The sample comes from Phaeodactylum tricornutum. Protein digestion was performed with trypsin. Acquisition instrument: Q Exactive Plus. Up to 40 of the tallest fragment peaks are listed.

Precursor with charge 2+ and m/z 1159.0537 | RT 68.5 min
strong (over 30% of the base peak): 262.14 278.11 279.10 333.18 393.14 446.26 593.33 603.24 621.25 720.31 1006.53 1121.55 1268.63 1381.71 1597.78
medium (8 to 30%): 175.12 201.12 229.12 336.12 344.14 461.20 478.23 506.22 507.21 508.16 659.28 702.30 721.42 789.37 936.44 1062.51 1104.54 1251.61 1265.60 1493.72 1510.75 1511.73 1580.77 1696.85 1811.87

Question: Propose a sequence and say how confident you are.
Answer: GGYDLDVSELFDGNNKFIADK
Match probability: 0.99

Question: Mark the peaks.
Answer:
y2 262.14
y3 333.18
y4 446.26
y5 593.33
y6 721.42
y9 1006.53
y10 1121.55
y11 1268.63
y12 1381.71
y13 1510.75
y14 1597.78
y15 1696.85
y16 1811.87
b3 278.11
b4 393.14
b5 506.22
b6 621.25
b7 720.31
y10-NH3 1104.54
y11-NH3 1251.61
y13-NH3 1493.72
b6-H2O 603.24
b7-H2O 702.30
a5 478.23
int DL-CO 201.12
int DL 229.12
int YD 279.10
int GYD 336.12
int DLD 344.14
int YDLD 507.21

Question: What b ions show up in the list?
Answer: b3, b4, b5, b6 and b7.